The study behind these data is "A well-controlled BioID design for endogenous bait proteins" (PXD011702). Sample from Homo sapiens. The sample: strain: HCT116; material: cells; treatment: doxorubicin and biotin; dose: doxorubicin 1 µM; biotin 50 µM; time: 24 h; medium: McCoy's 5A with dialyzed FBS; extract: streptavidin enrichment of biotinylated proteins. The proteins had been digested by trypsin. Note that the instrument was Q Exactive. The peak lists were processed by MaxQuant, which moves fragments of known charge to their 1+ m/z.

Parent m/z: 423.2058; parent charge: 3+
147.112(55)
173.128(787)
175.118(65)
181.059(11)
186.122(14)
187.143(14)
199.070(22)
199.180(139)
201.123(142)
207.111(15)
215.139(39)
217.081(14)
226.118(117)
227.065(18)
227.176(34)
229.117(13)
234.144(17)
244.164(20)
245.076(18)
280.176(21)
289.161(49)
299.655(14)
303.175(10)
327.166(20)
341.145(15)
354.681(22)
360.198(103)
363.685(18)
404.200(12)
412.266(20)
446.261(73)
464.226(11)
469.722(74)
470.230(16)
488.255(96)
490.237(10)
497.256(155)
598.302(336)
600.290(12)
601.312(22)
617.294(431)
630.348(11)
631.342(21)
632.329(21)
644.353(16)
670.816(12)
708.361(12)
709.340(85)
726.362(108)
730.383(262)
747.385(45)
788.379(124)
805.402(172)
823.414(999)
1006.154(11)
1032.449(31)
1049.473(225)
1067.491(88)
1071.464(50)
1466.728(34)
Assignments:
| m/z | ion |
|---|---|
| 175.118 | y1 |
| 289.161 | y2 |
| 360.198 | y3 |
| 497.256 | y4 |
| 598.302 | y5 |
| 299.655 | y5(2+) |
| 726.362 | y6 |
| 363.685 | y6(2+) |
| 823.414 | y7 |
| 469.722 | y8(2+) |
| 1067.491 | y9 |
| 201.123 | b2 |
| 709.340 | y6-17 |
| 354.681 | y6-18(2+) |
| 805.402 | y7-18 |
| 1049.473 | y9-18 |
| 173.128 | a2 |
| 217.081 | ED-28 internal |
| 226.118 | PQ internal |
| 227.065 | ED-18 internal |
| 245.076 | ED internal |
| 327.166 | PQT internal |
| 341.145 | DPQ internal |
| 464.226 | PQTH internal |
Top hit: SLEDPQTHANR
Match confidence: almost certain
Other candidates: nothing close
Formula: C51H82N18O20
Calculated monoisotopic mass: 1266.5953 Da
Error: +0.2 ppm
Protein match: Heat shock protein HSP 90-alpha (HSP90AA1, P07900)
Protein positions: 677-687
Organism: Homo sapiens
Precursor neutral mass: 1266.596 Da
Termini: one end was not made by the enzyme
Order taken from the database: S1-L2